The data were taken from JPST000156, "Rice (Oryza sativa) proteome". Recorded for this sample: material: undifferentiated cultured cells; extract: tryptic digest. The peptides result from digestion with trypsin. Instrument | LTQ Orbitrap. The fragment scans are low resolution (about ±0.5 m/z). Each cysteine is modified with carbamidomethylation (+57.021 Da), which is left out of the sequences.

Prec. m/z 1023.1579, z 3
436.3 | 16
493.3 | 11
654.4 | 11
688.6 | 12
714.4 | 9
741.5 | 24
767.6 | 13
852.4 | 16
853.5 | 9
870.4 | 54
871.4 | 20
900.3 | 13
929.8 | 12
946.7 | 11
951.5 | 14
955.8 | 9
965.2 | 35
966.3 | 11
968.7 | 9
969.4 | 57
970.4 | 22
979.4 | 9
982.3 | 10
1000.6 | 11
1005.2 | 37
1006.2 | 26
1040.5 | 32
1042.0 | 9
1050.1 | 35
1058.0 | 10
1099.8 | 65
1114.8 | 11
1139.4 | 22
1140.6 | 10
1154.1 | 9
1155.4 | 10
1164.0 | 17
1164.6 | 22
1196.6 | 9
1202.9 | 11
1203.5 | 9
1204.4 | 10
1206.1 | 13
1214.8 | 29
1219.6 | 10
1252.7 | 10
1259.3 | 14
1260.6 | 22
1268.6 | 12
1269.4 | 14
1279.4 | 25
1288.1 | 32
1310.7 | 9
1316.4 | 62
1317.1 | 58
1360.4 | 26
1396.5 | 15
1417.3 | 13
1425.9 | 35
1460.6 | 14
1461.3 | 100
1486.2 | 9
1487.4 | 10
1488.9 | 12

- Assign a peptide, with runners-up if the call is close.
  IKEEQGQIDEAADLMQEVAVETFGSMAK
Probability: 0.99

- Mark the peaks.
  436.3 [y4], 493.3 [y5], 741.5 [y7], 870.4 [y8], 969.4 [y9], 1040.5 [y10], 1139.4 [y11], 1268.6 [y12], 1396.5 [y13], 714.4 [b13²⁺], 900.3 [b16²⁺], 965.2 [b17²⁺], 1050.1 [b19²⁺], 1099.8 [b20²⁺], 1164.0 [b21²⁺], 1214.8 [b22²⁺], 1288.1 [b23²⁺], 1316.4 [b24²⁺], 1360.4 [b25²⁺], 1425.9 [b26²⁺], 1461.3 [b27²⁺], 852.4 [y8-H2O], 951.5 [y9-H2O], 853.5 [y8-H2O isotope], 871.4 [y8 isotope], 970.4 [y9 isotope]